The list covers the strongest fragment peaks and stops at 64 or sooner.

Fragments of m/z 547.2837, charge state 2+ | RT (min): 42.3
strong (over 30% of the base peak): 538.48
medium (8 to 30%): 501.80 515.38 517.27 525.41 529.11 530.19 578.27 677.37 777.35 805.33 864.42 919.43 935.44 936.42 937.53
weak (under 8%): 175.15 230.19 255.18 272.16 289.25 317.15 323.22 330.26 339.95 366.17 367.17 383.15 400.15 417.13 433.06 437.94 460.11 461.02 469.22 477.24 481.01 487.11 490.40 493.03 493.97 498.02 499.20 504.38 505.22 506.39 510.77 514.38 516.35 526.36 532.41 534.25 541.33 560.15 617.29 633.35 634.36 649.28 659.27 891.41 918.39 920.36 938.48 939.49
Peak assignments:
parent-H2O(2+): 538.48
b4: 677.37
b5: 805.33
b6: 919.43
b3: 578.27
y6: 777.35
y1: 175.15
y5: 617.29
b1: 317.15
y2-NH3: 272.16
y3-NH3: 400.15
b6 isotope: 920.36
b2: 477.24
a6: 891.41
b4-H2O: 659.27
y4-NH3: 499.20
y3: 417.13
Proposed sequence: (+229.16)-SC(+57.02)TVQNR [0.99]
Chemical formula: C40[13C]4H77N14[15N]O15S | Calculated mass: 1092.5549 Da | Precursor error: -1.9 ppm | Explained intensity: 46% | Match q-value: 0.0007 | Protein match: Coxsackievirus and adenovirus receptor homolog (Cxadr, Q9R066) | Observed mass: 1092.553 Da | Residues whose order the peaks leave open: none

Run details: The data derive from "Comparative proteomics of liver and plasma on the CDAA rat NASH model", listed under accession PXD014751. Taxonomy: Rattus norvegicus. The sample: strain: Han Wistar (RjHan:WI); time: 12 weeks on diet; diet: CDAA and CSAA animals mixed in one TMT plex. Enzymatic digestion was performed using trypsin. These are CID spectra acquired on Orbitrap Fusion Lumos. Fragment tolerance: 0.5 m/z.